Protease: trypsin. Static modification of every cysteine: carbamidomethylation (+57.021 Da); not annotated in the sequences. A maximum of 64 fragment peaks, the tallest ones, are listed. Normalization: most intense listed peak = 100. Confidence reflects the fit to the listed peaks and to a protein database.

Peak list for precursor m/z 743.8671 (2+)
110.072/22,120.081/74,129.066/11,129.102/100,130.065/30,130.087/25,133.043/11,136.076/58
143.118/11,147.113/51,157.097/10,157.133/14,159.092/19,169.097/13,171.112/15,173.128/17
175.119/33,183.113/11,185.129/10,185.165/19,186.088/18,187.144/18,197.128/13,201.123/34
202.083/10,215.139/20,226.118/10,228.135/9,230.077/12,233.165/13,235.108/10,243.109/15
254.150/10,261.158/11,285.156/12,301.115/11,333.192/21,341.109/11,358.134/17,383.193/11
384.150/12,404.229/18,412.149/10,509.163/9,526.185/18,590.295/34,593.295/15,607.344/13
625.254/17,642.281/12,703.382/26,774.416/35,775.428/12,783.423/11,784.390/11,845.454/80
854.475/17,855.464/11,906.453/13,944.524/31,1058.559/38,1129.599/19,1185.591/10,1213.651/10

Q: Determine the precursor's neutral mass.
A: The expression (m/z − 1.00728) × 2 evaluates to 1485.720 Da.

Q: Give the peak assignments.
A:
y1	147.113
y2	333.192
y3	404.229
y5	590.295
y6	703.382
y7	774.416
y8	845.454
y9	944.524
y10	1058.559
y11	1129.599
b2	129.066
b3	243.109
b4	358.134
b7	642.281
y1-H2O	129.102
y1-NH3	130.087
b4-NH3	341.109
b5-NH3	412.149
b6-NH3	526.185
b7-NH3	625.254
int. ANV	285.156
int. NDA	301.115
immonium W	159.092

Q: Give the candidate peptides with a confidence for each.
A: AGNDANVAALGEAWK (0.99)

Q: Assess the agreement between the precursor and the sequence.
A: Calculation gives m/z 743.8679, hence an error of -1.0 ppm.